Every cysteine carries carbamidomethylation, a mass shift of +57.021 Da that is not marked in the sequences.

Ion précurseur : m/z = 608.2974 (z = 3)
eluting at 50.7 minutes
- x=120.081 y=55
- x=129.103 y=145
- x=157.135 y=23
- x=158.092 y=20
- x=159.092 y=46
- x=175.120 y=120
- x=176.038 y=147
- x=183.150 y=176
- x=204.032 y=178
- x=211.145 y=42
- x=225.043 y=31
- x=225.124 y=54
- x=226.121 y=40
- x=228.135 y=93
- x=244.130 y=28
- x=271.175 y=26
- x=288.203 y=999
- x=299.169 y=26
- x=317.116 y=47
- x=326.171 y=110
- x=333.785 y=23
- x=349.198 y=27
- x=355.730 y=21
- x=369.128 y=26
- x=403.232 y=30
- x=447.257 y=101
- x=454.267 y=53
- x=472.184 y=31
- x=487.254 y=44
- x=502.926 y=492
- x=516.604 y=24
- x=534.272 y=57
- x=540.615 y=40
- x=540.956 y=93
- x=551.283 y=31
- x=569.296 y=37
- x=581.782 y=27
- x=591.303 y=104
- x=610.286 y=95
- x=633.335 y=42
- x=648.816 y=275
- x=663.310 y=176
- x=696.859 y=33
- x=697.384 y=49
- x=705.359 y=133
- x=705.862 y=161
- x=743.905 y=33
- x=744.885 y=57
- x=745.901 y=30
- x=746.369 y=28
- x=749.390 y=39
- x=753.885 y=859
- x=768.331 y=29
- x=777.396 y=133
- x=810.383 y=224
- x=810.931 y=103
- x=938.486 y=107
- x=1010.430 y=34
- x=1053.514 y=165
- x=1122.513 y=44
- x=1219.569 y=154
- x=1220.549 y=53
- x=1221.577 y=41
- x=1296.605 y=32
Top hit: (+43.01)-CLPLDKDKFEMDLR - 99%
PTMs: carbamylation on the N-terminus; Calculated mass: 1821.8753 Da; Bonds covered: 12 of 13; Protein match: Plasmalemma vesicle-associated protein (PLVAP, Q9BX97); Residues the ladder does not order: C1-L2
Identified fragments: F immonium at 120.08, y1-NH3 at 158.09, y1 at 175.12, internal-LP-CO at 183.15, internal-LP at 211.15, internal-DK at 244.13, y2-NH3 at 271.18, y2 at 288.20, internal-PLD at 326.17, y3 at 403.23, internal-PLDK at 454.27, internal-DKDK at 487.25, y12^3 at 502.93, y4 at 534.27, internal-PLDKD at 569.30, y9^2 at 591.30, y10^2 at 648.82, y5 at 663.31, internal-PLDKDK at 697.38, y11^2 at 705.36, y11^2 13C at 705.86, y12-H2O^2 at 744.89, y12^2 at 753.89, y6 at 810.38, y7 at 938.49, y8 at 1053.51

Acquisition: The origin of the sample is Homo sapiens. Fragmentation used: HCD.